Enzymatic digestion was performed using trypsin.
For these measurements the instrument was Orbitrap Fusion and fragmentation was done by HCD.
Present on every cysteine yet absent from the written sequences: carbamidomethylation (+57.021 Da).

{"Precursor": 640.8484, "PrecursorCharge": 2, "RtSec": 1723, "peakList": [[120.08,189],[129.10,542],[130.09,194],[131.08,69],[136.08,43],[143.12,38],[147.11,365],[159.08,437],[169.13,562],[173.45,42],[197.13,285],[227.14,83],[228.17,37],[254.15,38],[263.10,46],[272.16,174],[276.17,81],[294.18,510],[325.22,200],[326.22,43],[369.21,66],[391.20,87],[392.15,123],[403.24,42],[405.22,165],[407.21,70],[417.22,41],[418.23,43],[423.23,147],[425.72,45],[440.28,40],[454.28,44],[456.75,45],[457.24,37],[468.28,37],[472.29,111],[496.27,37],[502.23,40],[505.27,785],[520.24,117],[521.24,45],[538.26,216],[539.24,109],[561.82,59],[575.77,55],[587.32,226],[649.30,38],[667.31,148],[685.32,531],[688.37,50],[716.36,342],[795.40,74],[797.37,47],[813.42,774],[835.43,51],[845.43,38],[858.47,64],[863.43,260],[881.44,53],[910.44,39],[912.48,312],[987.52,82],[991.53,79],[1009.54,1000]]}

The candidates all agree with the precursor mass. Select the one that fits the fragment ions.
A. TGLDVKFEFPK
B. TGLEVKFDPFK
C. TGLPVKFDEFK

The answer is C. How many b and y ions does each candidate match? 6 for A, 8 for B and 18 for C.

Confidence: secure, 99%
Fragment ions:
- 1009.54: y8
- 505.27: y8^2
- 813.42: y6
- 169.13: PV-28 internal
- 129.10: y1-18
- 685.32: y5
- 294.18: y2
- 159.08: b2
- 147.11: y1
- 716.36: PVKFDE internal
- 912.48: y7
- 197.13: PV internal
- 587.32: PVKFD internal
- 538.26: y4
- 325.22: PVK internal
- 130.09: y1-17
- 120.08: immonium F
- 272.16: b3
- 405.22: y3-18
- 667.31: y5-18
- 423.23: y3
- 392.15: FDE internal
- 520.24: y4-18
- 472.29: PVKF internal
- 391.20: KFD internal
- 987.52: b9
- 276.17: y2-18
- 991.53: y8-18
- 795.40: y6-18
- 407.21: y6^2
- 131.08: a2
- 369.21: b4
- 858.47: b8
- 561.82: y9^2
- 263.10: FD internal
- 456.75: y7^2
- 254.15: b3-18
- 496.27: y8-18^2
- 468.28: b5
- 228.17: VK internal